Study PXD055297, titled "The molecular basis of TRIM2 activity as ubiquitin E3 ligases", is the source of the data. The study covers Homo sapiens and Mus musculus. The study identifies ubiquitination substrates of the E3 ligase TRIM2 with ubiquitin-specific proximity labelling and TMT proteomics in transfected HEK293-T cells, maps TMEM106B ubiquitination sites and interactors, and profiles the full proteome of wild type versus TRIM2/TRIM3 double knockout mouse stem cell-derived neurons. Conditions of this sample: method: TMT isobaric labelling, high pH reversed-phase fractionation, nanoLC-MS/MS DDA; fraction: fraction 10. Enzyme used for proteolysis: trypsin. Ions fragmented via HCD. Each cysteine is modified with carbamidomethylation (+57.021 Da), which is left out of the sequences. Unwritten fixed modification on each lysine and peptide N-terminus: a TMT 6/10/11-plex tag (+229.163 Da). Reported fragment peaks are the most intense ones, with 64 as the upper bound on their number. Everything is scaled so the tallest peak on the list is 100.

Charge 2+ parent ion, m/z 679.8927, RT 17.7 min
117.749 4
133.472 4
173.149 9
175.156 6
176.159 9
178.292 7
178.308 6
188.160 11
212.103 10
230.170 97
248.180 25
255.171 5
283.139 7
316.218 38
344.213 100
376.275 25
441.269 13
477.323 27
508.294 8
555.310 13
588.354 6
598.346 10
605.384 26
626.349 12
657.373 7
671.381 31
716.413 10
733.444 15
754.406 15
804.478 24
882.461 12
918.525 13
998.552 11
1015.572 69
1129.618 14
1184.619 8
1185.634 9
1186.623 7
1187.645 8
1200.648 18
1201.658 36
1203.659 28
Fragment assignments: 376.275 -> y1; 477.323 -> y2; 605.384 -> y3; 733.444 -> y4; 804.478 -> y5; 918.525 -> y6; 1015.572 -> y7; 508.294 -> y7^2; 344.213 -> b1; 441.269 -> b2; 555.310 -> b3; 626.349 -> b4; 754.406 -> b5; 882.461 -> b6; 588.354 -> y3-NH3; 716.413 -> y4-NH3; 998.552 -> y7-NH3; 316.218 -> a1; 671.381 -> p-NH3^2; 212.103 -> int(PN); 283.139 -> int(PNA); 230.170 -> tag ion
Shortlist:
* NPNAQQTK: 99%
Precursor mass error: -0.8 ppm | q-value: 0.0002 | Order not shown by the fragments: none